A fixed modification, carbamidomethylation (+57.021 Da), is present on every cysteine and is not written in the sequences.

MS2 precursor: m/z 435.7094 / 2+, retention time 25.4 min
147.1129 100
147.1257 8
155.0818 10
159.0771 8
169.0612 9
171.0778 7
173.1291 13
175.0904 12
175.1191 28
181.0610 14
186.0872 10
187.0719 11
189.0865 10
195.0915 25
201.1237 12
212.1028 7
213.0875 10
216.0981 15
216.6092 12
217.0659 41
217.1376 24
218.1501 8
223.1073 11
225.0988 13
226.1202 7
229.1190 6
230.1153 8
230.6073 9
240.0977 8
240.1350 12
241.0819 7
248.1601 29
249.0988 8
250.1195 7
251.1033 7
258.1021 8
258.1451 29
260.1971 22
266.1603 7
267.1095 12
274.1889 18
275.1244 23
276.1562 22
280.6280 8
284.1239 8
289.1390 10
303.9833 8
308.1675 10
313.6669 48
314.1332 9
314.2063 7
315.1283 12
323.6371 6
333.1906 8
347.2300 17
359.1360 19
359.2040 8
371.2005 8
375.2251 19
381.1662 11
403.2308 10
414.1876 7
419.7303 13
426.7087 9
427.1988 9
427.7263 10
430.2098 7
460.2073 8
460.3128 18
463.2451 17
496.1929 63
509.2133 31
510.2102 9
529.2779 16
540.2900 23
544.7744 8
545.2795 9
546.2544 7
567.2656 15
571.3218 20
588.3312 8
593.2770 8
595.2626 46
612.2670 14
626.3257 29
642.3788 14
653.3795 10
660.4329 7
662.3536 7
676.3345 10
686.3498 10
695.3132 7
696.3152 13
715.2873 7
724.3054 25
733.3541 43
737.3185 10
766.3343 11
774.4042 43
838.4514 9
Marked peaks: y1 +K = 147.1129 | y2 +E = 276.1562 | y3 +V = 375.2251 | y5 +WD = 676.3345 | y6 +G = 733.3541 | b3 +HGW = 381.1662 | b4 +D = 496.1929 | b5 +V = 595.2626 | b6 +E = 724.3054 | y2-18 = 258.1451 | a5 = 567.2656 | a6 = 696.3152 | p-18^2+ = 426.7087 | p-17^2+ = 427.1988 | GWD internal = 359.1360
Match: HGWDVEK
Est. probability: 99%
Formula: C39H55N11O12 | Theoretical neutral mass: 869.4032 Da | Error: +1.2 ppm | Bond coverage: 6 of 6 | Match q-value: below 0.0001 | Protein's organism: Bos taurus | Order not shown by the fragments: none
Probably co-isolated: HHGQEGSILVTK/3 at m/z 435.90, with y2 = 248.1601 | b2 = 275.1244 | y3 = 347.2300 | b4 = 460.2073 | y4 = 460.3128 | y6 = 660.4329

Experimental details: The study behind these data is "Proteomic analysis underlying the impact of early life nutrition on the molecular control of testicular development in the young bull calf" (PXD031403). Derived from Bos taurus. Sample conditions: material: testes parenchyma. The proteins were cleaved with trypsin. Spectra were acquired by HCD fragmentation; the instrument was Q Exactive.